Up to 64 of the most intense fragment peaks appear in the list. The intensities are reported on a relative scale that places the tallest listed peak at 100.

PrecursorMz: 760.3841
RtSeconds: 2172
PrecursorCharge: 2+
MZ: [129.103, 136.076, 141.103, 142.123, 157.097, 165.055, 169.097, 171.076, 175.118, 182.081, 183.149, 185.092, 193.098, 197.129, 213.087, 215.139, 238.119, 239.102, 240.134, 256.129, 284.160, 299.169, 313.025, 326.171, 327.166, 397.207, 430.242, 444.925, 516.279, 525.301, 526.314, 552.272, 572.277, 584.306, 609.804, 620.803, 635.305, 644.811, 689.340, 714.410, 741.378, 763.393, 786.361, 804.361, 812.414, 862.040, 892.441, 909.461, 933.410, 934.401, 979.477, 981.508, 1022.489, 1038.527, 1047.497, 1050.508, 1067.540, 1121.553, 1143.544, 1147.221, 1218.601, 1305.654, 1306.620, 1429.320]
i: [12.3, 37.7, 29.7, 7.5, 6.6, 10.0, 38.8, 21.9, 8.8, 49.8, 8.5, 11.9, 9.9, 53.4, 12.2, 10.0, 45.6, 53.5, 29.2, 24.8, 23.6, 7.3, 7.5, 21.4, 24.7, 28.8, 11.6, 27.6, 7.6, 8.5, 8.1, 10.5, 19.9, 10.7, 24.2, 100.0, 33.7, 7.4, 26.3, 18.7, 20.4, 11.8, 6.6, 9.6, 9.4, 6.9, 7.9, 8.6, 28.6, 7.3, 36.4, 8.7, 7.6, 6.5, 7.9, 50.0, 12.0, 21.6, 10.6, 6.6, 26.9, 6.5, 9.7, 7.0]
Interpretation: LTSPAASEKPDLAGY
Confidence: near certain
Not ruled out: none found
Modified residues: none
Bonds covered: 10 of 14
Protein match: G-protein-signaling modulator 1 (GPSM1, Q86YR5)
Order not fixed by the main ion series: L1-T2, P10-A13
Peak identities:
- 136.076: imm(Y)
- 182.081: y1
- 197.129: b2-H2O
- 215.139: b2
- 238.119: internal-SPA-H2O
- 239.102: y2
- 240.134: internal-PAA
- 256.129: internal-SPA
- 284.160: b3-H2O
- 326.171: internal-PDL
- 327.166: internal-SPAA
- 397.207: internal-PDLA
- 552.272: y11-H2O^2
- 584.306: internal-PAASEK
- 609.804: y12^2
- 635.305: y6
- 644.811: y13-NH3^2
- 763.393: y7
- 892.441: y8
- 979.477: y9
- 1050.508: y10
- 1121.553: y11
- 1218.601: y12

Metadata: The sample material stems from Homo sapiens. Fragmentation: HCD.